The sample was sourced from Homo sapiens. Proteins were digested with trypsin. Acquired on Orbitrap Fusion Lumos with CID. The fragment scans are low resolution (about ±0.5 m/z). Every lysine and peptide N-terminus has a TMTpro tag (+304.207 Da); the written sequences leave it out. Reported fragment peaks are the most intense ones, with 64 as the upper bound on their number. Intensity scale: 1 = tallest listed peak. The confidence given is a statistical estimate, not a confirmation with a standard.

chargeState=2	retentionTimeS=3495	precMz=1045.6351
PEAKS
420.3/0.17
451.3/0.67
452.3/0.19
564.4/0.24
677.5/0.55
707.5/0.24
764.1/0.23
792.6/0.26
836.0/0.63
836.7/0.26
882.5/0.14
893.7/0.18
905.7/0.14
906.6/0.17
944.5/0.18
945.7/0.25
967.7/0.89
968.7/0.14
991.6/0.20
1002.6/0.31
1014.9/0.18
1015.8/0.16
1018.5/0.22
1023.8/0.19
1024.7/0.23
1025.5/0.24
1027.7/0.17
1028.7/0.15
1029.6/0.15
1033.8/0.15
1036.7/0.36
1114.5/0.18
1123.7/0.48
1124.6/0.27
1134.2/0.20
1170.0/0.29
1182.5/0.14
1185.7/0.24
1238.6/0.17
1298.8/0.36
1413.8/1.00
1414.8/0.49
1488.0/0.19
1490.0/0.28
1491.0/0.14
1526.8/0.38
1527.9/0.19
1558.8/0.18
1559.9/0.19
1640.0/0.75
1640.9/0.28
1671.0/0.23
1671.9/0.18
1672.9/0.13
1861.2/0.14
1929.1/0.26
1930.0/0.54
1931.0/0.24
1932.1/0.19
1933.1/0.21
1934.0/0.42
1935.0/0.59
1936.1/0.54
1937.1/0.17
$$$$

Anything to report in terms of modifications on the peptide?
The answer is no.

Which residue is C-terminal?
Lysine, written K.

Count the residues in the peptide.
The peptide is 10 residues long.

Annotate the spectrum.
y1 (451.3), y2 (564.4), y3 (677.5), y4 (792.6), y5 (905.7), y7 (1123.7), y8 (1238.6), y9 (1671.0), y9^2 (836.0), b1 (420.3), b3 (967.7), b4 (1114.5), b5 (1185.7), b6 (1298.8), b7 (1413.8), b7^2 (707.5), b8 (1526.8), b8^2 (764.1), b9 (1640.0), parent-H2O^2 (1036.7), y1 iso1 (452.3), b3 iso1 (968.7), y7 iso1 (1124.6), b7 iso1 (1414.8), b8 iso1 (1527.9), b9 iso1 (1640.9), y9 iso1 (1671.9)

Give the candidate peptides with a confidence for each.
DKDFAIDIIK
ID confidence: 0.99

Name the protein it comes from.
Inorganic pyrophosphatase (PPA1, Q15181), residues 212 to 221.

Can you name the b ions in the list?
b1, b3, b4, b5, b6, b7, b8 and b9.

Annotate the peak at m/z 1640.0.
At m/z 1640.0: b9, corresponding to the first 9 residues (DKDFAIDII), charge 1+.

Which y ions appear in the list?
y1, y2, y3, y4, y5, y7, y8 and y9.